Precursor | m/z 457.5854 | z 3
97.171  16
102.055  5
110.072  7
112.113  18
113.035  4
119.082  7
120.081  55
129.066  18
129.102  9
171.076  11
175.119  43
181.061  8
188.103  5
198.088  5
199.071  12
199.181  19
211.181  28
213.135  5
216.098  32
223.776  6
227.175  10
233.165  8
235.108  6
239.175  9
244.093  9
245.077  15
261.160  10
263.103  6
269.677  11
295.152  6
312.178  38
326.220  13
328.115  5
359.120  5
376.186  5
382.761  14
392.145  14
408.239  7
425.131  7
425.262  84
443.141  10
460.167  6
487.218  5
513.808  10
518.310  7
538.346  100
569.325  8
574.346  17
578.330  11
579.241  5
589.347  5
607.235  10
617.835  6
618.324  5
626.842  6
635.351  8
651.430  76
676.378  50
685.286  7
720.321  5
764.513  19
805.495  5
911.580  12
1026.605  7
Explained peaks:
- 102.055: imm(E)
- 110.072: imm(H)
- 120.081: imm(F)
- 175.119: y1
- 188.103: a2
- 198.088: b2-H2O
- 199.071: b2-NH3
- 199.181: internal LL-CO
- 213.135: y3^2
- 216.098: b2
- 227.175: internal LL
- 235.108: internal DF-CO
- 244.093: internal NE
- 245.077: internal ED
- 261.160: y4-NH3^2
- 263.103: internal DF
- 269.677: y4^2
- 295.152: y2-NH3
- 312.178: y2
- 326.220: y5^2
- 328.115: b3-NH3
- 359.120: internal NED
- 376.186: internal DFL
- 382.761: y6^2
- 392.145: internal EDF
- 408.239: y3-NH3
- 425.262: y3
- 443.141: b4-NH3
- 460.167: b4
- 513.808: y8^2
- 538.346: y4
- 569.325: y9-H2O^2
- 578.330: y9^2
- 579.241: a5
- 607.235: b5
- 626.842: y10-NH3^2
- 635.351: y10^2
- 651.430: y5
- 720.321: b6
- 764.513: y6
- 911.580: y7
- 1026.605: y8
Proposed peptide: TNEDFLLLLHR
Conf.: very strong, 99%
Chemical formula: C62H99N17O18 | Calculated mass: 1369.7354 Da | Error: -0.7 ppm | Explained intensity: 74%

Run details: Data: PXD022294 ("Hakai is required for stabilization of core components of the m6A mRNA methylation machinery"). Taxon: Drosophila melanogaster. Experimental condition: strain: S2R+; material: cells; genotype: control knockdown (lacZ dsRNA). The proteins were cleaved with trypsin. The mass spectrometer used was Q Exactive Plus, with HCD as the fragmentation method.